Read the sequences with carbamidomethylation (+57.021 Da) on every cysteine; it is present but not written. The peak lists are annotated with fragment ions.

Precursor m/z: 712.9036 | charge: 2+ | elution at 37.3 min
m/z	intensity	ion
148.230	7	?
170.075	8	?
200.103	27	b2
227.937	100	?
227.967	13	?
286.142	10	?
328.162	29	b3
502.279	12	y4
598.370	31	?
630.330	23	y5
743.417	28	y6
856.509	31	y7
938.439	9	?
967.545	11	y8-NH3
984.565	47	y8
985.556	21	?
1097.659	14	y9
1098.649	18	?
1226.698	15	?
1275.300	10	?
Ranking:
1) AQQIQLLQNNVR (prob. 0.99)
Mods: none; Precursor error: +2.2 ppm; Measured neutral mass: 1423.793 Da; Order not shown by the fragments: A1-Q2, N9-R12

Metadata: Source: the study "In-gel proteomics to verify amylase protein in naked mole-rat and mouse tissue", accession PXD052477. The study covers Mus musculus and Heterocephalus glaber. The study asks how naked mole-rat hearts handle glycogen under anoxia and whether amylase protein is present in naked mole-rat and mouse organs. Heart, liver and brain homogenates from both species were separated by SDS-PAGE, and bands in the expected amylase size ranges were excised and analysed by proteomics to verify amylase. Recorded for this sample: extract: in-gel tryptic digest. Enzymatic digestion was performed using trypsin. The peptide ions were fragmented by HCD; the mass spectrometer was Orbitrap Exploris 480.